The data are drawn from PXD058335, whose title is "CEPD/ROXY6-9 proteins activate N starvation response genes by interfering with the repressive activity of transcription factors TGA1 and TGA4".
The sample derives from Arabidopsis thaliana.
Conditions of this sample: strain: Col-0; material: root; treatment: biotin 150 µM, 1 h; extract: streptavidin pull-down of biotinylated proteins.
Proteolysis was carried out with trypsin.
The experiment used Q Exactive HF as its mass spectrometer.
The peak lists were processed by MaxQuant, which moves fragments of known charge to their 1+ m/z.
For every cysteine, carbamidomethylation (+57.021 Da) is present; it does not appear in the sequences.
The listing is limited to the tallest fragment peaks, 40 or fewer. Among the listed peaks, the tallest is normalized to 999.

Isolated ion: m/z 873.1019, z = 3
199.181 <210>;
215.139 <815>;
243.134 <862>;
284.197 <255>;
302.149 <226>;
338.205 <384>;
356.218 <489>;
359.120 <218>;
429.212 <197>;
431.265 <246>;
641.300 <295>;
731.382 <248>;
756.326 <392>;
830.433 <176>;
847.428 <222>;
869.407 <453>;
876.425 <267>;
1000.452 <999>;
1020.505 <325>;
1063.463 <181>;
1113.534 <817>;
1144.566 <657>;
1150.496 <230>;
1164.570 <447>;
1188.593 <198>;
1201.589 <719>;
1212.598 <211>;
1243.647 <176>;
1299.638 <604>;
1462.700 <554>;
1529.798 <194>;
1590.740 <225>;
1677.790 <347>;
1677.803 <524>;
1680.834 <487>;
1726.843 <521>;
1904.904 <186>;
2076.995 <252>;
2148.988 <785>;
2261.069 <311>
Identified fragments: 641.30 [y5] | 756.33 [y6 +D] | 869.41 [y7 +L] | 1000.45 [y8 +M] | 1113.53 [y9 +I] | 1212.60 [y10 +V] | 1299.64 [y11 +S] | 1462.70 [y12 +Y] | 1677.79 [y14 +SQ] | 1904.90 [y16 +NL] | 2148.99 [y18 +DE] | 243.13 [b2 +EI] | 356.22 [b3 +L] | 338.21 [b3-H2O] | 215.14 [a2] | 359.12 [internal-DEN]
Best hit: EILIDENLSQYSVIMLDEAHER 99%
Modifications: none
Molecular formula: C113H181N29O40S
Monoisotopic mass: 2616.2741 Da
Matched intensity: 53%
Residues whose order the peaks leave open: E1-I2, D5-E6, N7-L8, S9-Q10, E18-R22